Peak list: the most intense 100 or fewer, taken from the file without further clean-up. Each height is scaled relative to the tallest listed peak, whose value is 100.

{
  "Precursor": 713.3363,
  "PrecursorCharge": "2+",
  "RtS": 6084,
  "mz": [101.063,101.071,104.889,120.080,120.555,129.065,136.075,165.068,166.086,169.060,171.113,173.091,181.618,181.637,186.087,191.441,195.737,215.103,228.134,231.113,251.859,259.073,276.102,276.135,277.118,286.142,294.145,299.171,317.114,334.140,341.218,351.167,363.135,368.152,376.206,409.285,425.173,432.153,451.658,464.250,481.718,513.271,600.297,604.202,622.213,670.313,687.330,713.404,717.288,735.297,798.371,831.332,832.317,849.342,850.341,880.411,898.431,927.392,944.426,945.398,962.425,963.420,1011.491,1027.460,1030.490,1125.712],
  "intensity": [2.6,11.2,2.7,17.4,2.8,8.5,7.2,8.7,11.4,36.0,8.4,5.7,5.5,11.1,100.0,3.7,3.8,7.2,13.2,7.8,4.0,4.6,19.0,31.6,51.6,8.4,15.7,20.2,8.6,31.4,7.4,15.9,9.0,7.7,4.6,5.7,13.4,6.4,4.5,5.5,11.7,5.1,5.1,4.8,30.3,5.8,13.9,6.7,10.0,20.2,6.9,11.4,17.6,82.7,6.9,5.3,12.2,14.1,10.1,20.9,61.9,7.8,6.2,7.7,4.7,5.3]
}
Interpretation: M[+15.9949]QSSGDLNLIGQF (confident)
PTMs: oxidation on M1 | Chemical formula: C60H96N16O22S | Mass error: -1.8 ppm | Explained intensity: 71% | Bond coverage: 9 of 12 | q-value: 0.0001 | Observed mass: 1424.658 Da | Order taken from the database: M1-Q2, S4-D6
Peak assignments:
  101.071 immonium Q
  120.080 immonium F
  166.086 y1
  171.113 internal IG
  186.087 internal GQ
  228.134 internal LN
  259.073 b2-NH3
  276.102 b2
  276.135 y2-H2O
  277.118 y2-NH3
  286.142 internal GDL
  294.145 y2
  299.171 internal IGQ
  334.140 y3-NH3
  341.218 internal LNL
  351.167 y3
  363.135 b3
  432.153 b4-H2O
  464.250 y4
  604.202 b6-H2O
  622.213 b6
  717.288 b7-H2O
  735.297 b7
  831.332 b8-H2O
  832.317 b8-NH3
  849.342 b8
  850.341 b8+i
  898.431 b9-CH4SO
  945.398 b9-NH3
  962.425 b9
  963.420 b9+i

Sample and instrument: The analysed material came from Arabidopsis thaliana. Recorded for this sample: genotype: DCS1 overexpression (YFP tag); treatment: immunoprecipitation bait DCS1 (YFP tag). Protease used: trypsin. Recorded with HCD fragmentation (instrument: Orbitrap Fusion).